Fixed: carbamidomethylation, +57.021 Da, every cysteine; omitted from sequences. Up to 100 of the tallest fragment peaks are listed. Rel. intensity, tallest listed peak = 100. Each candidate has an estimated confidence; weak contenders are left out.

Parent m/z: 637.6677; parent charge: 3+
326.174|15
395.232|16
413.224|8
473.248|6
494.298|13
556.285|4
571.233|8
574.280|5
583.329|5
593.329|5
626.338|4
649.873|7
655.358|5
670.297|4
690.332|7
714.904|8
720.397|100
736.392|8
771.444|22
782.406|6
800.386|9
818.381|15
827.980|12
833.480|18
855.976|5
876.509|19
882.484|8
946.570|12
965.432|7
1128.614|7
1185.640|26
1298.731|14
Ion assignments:
  395.232 y3 +FTK
  494.298 y4 +V
  720.397 y6 +PE
  833.480 y7 +L
  946.570 y8 +L
  690.332 b6
  818.381 b8 +AG
  965.432 b9 +M(ox)
  800.386 b8-H2O
  326.174 internal PEV
Ranked matches: {"W(diox)AMLGVAGM(ox)LLPEVFTK": "20%", "WAM(diox)LGVAGM(ox)LLPEVFTK": "15%"}
Neutral mass: 1909.981 Da

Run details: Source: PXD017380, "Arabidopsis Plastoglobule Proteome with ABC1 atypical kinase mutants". Source organism: Arabidopsis thaliana. Conditions of this sample: strain: Col-0; time: 2.5 weeks growth; medium: soil, 16 hour photoperiod. Proteins were digested with trypsin. Instrument | Q Exactive.